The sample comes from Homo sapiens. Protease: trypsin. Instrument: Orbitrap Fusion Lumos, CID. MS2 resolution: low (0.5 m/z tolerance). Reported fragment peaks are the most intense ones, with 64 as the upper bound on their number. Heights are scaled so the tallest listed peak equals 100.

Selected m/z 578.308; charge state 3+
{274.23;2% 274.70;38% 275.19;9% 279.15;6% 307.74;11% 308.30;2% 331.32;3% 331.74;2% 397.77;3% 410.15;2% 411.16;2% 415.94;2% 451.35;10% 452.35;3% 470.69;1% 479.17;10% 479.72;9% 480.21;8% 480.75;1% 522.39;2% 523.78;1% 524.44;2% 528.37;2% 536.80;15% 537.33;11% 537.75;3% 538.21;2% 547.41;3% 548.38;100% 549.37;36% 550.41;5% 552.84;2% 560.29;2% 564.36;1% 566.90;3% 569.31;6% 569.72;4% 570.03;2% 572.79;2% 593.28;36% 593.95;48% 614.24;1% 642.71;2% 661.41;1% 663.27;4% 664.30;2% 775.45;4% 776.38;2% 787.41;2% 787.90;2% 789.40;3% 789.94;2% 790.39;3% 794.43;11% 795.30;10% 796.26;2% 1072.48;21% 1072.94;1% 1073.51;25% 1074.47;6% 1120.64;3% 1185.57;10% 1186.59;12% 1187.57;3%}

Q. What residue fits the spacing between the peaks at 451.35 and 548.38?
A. The residue mass of proline (P) is 97.05, which matches the gap of 97.03.

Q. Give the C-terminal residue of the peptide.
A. The residue is lysine (K).

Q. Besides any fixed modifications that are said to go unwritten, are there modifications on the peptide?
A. Yes (a TMTpro tag on the N-terminus and a TMTpro tag on K10).

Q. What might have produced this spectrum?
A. [TMTpro]-GDADMYDLPK[TMTpro]
Certainty: 0.99

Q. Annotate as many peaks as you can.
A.
m/z 274.70: y2^2 or b3^2
m/z 331.32: y3^2
m/z 397.77: b5^2
m/z 451.35: y1
m/z 452.35: y1 13C
m/z 479.17: b6^2
m/z 536.80: b7^2
m/z 548.38: y2
m/z 549.37: y2 13C
m/z 593.28: b8^2 or y7^2
m/z 663.27: b4
m/z 664.30: b4 13C
m/z 794.43: b5
m/z 1072.48: b7
m/z 1185.57: b8 or y7

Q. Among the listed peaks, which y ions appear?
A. y1, y2 and y3.

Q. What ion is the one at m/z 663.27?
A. Assignment for m/z 663.27: b4, i.e. the first 4 residues (GDAD), charge 1+.

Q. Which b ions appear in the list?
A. b4, b5, b6 and b7.